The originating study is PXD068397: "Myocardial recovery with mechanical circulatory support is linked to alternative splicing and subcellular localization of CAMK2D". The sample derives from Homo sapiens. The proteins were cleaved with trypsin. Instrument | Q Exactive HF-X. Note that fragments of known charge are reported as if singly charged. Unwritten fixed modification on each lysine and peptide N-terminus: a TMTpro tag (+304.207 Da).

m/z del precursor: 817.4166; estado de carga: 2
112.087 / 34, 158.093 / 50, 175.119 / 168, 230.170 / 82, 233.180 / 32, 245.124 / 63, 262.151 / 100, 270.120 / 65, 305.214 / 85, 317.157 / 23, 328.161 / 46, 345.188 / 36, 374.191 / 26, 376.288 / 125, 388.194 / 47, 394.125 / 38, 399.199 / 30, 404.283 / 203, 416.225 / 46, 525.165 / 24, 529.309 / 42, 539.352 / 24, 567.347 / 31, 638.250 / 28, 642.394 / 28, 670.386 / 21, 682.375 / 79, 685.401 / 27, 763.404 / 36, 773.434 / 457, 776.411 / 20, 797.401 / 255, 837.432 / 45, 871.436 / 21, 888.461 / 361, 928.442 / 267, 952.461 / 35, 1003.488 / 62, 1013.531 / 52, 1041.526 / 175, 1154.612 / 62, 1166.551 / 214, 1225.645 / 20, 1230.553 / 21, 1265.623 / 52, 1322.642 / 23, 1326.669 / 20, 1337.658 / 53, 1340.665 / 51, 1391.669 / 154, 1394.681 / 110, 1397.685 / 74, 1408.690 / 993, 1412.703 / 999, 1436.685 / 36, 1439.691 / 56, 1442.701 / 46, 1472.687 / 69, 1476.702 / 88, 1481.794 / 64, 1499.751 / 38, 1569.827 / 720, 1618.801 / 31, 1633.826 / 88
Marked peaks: immonium R-NH3 112.087; y1-NH3 158.093; y1 175.119; y2-NH3 245.124; y2 262.151; cleaved tag 305.214; y6-NH3^2 345.188; a1 376.288; int(YDD) 394.125; b1 404.283; y4-CH4SO 416.225; int(YDDM) 525.165; y5-CH4SO 529.309; a2 539.352; b2 567.347; y6-CH4SO 642.394; b3 682.375; y7-CH4SO 773.434; b4 797.401; y7 837.432; y8-CH4SO 888.461; b5 928.442; y8 952.461; y9-CH4SO 1003.488; a6 1013.531; b6 1041.526; b7 1154.612; y10-CH4SO 1166.551; b8 1225.645; y10 1230.553; precursor 1633.826
Possible peptides:
#1 VYDDMILAM[Oxidation]SR | secure, 99%
Elemental formula: C64[13C]7H117N15[15N]2O22S2 | Mass error: +0.6 ppm | Share of listed intensity explained: 44% | Backbone bonds with an ion: 10 of 10 | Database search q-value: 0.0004 | Protein: Myomesin-2 (MYOM2, P54296) | Residues: 1219-1229 | Species: Homo sapiens | Observed mass: 1632.819 Da